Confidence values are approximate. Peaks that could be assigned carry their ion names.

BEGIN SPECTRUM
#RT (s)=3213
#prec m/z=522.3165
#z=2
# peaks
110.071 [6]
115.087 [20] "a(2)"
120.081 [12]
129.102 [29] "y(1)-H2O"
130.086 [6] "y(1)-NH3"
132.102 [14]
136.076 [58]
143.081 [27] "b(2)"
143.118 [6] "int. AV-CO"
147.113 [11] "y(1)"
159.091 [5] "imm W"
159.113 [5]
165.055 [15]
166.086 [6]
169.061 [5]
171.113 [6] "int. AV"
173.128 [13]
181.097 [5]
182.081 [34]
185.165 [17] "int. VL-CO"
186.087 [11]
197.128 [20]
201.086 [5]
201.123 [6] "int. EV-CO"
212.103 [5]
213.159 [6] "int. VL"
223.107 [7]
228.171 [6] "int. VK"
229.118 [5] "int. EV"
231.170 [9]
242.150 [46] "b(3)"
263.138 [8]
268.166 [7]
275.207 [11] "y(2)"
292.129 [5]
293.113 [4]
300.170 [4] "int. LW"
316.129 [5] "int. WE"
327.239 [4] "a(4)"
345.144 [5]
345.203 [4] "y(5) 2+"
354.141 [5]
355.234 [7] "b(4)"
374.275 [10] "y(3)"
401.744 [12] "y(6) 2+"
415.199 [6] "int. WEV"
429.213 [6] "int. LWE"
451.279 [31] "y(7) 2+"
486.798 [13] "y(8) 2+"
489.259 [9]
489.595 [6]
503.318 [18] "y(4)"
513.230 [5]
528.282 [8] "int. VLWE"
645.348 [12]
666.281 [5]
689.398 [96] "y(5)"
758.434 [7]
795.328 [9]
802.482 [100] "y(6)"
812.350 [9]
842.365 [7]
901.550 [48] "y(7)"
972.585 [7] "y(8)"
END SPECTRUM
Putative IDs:
1) AAVLWEVKK - 99%
Modifications: none
Formula: C50H82N12O12
Bonds covered: 8 of 8
Protein match: All-trans-retinol dehydrogenase [NAD(+)] ADH1B (ADH1B, P00325)

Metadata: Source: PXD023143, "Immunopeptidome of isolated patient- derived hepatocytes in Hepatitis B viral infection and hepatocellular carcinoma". The sample originates from Homo sapiens. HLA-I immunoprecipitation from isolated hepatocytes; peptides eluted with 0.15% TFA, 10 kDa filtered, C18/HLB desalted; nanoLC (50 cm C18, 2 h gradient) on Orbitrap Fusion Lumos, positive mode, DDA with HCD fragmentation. The sample: extract: HLA-I bound peptides (immunoprecipitation). Protease digestion: not performed. The peptide ions were fragmented by HCD; the mass spectrometer was Orbitrap Fusion Lumos.